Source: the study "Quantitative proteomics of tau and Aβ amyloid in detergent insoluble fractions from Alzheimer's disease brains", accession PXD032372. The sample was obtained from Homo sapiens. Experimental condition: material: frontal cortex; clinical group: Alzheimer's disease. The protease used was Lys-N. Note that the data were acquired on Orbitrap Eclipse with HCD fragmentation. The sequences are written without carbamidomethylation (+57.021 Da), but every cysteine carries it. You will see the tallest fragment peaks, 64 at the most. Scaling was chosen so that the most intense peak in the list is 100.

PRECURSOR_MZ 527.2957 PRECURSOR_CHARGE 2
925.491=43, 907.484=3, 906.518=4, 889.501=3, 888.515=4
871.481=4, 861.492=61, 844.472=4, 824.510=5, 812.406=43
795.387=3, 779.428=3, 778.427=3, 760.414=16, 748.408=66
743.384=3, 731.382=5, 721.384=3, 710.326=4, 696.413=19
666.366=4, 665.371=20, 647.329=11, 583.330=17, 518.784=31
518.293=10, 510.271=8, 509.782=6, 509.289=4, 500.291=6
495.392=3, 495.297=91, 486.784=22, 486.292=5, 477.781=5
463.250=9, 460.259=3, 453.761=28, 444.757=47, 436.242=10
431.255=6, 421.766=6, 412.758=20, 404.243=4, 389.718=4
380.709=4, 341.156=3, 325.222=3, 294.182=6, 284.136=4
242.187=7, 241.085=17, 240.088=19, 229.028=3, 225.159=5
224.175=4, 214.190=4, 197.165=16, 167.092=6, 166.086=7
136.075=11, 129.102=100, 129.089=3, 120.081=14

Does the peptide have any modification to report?
Yes, report oxidation on M3.

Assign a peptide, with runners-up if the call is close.
KLM[Oxidation]GRGTKF
Match probability: 99%
Runners-up: n/a

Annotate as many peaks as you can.
Imm-F at 120.08; y1 at 166.09; a2 at 214.19; b2-H2O at 224.18; b2-NH3 at 225.16; b2 at 242.19; y2 at 294.18; b3-CH4SO at 325.22; b7++ at 380.71; b8-NH3++ at 436.24; b8++ at 444.76; y8++ at 463.25; precursor-CH4SO++ at 495.30; precursor-H2O++ at 518.29; precursor-NH3++ at 518.78; y6 at 665.37; b7-CH4SO at 696.41; b7-NH3 at 743.38; y7-CH4SO at 748.41; b7 at 760.41; y7-NH3 at 795.39; y7 at 812.41; b8-CH4SO at 824.51; y8-CH4SO at 861.49; b8-NH3 at 871.48; b8 at 888.52; y8-H2O at 907.48; y8 at 925.49

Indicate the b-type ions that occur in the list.
b2, b7 and b8.

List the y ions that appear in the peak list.
y1, y2, y6, y7 and y8.

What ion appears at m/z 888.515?
The peak at m/z 888.515 comes from b8, that is, the first 8 residues (KLMGRGTK), charge 1+.

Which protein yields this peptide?
Myelin proteolipid protein (PLP1, P60201), residues 269 to 277.